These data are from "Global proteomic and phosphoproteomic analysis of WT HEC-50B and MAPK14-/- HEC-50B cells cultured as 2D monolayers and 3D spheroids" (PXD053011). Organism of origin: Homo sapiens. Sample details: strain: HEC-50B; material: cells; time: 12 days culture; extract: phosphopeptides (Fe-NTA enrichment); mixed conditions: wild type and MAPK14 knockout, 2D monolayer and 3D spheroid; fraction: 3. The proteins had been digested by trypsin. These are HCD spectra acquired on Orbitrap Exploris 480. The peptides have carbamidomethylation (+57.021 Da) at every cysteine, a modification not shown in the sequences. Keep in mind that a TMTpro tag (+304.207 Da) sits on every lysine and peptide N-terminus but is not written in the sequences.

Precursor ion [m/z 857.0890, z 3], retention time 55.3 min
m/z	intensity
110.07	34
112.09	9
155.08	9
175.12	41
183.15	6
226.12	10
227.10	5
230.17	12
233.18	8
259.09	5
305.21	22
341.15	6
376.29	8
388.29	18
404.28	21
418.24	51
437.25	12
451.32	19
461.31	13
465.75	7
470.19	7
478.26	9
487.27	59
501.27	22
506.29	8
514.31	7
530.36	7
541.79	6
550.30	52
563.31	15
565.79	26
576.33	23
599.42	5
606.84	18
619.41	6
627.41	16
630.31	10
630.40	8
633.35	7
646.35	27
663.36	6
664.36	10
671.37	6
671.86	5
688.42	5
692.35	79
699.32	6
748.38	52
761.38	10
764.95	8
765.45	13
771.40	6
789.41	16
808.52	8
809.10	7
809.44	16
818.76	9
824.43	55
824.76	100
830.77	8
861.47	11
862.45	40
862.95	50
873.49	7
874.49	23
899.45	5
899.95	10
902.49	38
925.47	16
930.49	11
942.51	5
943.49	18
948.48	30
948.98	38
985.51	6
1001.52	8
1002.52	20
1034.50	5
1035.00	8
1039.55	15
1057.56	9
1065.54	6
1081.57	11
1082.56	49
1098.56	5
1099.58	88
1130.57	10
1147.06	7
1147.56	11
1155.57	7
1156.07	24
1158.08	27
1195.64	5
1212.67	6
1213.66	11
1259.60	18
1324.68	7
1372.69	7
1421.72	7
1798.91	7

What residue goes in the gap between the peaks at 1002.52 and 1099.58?
A residue mass of 97.05, that of proline (P), matches the observed gap of 97.06.

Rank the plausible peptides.
VGDGDLS[Phospho]AEEIPENEVSLRR
Chance of being right: 99%

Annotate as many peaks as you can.
m/z 824.76: precursor-H3PO4 3+ iso1
m/z 1099.58: y9
m/z 824.43: precursor-H3PO4 3+
m/z 550.30: y9 2+
m/z 748.38: b5
m/z 862.95: y15-H3PO4 2+ iso1
m/z 1082.56: y9-NH3
m/z 175.12: y1
m/z 862.45: y15-H3PO4 2+
m/z 948.98: y17-H3PO4 2+ iso1
m/z 948.48: y17-H3PO4 2+
m/z 576.33: b3
m/z 305.21: tag ion
m/z 404.28: b1
m/z 1002.52: y8
m/z 1259.60: b10-H3PO4
m/z 606.84: y10 2+
m/z 461.31: b2
m/z 437.25: y7 2+
m/z 1081.57: y9-H2O
m/z 930.49: b7-H3PO4
m/z 861.47: b6
m/z 1130.57: b9-H3PO4
m/z 112.09: immonium R-NH3
m/z 376.29: a1
m/z 1001.52: b8-H3PO4
m/z 1035.00: y19-H3PO4 2+ iso1
m/z 630.40: y5
m/z 873.49: y7
m/z 1372.69: b11-H3PO4
m/z 514.31: y4-NH3
m/z 633.35: b4
m/z 470.19: internal-PENE
m/z 1324.68: y11-NH3
m/z 771.40: y13 2+
m/z 1212.67: y10
m/z 541.79: y9-NH3 2+
m/z 341.15: internal-PEN
m/z 985.51: y8-NH3
m/z 1195.64: y10-NH3
m/z 1034.50: y19-H3PO4 2+